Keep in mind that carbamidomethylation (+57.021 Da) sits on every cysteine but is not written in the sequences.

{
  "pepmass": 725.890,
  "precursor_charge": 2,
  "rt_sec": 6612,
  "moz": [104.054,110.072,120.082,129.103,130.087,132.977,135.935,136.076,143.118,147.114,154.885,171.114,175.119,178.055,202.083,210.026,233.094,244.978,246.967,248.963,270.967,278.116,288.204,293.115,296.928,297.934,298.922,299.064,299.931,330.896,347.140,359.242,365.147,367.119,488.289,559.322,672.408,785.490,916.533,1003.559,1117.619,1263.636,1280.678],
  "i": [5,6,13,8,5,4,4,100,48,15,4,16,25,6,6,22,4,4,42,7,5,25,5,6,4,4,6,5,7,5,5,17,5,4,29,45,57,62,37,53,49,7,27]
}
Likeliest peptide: GIYNSMLIAEAIR
P(correct): 0.99
Elemental formula: C64H107N17O19S
Matched intensity: 77%
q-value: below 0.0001
Peak annotations: y1 (175.119), y2 (288.204), y3 (359.242), y4 (488.289), y5 (559.322), y6 (672.408), y7 (785.490), y8 (916.533), y9 (1003.559), y10 (1117.619), y11 (1280.678), b2 (171.114), y11-NH3 (1263.636), a2 (143.118), int(NS) (202.083), int(YN) (278.116), int(YNS-H2O) (347.140), int(YNS) (365.147), imm(M) (104.054), imm(Y) (136.076)

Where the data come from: The digesting enzyme was trypsin. Spectra were acquired on Q Exactive.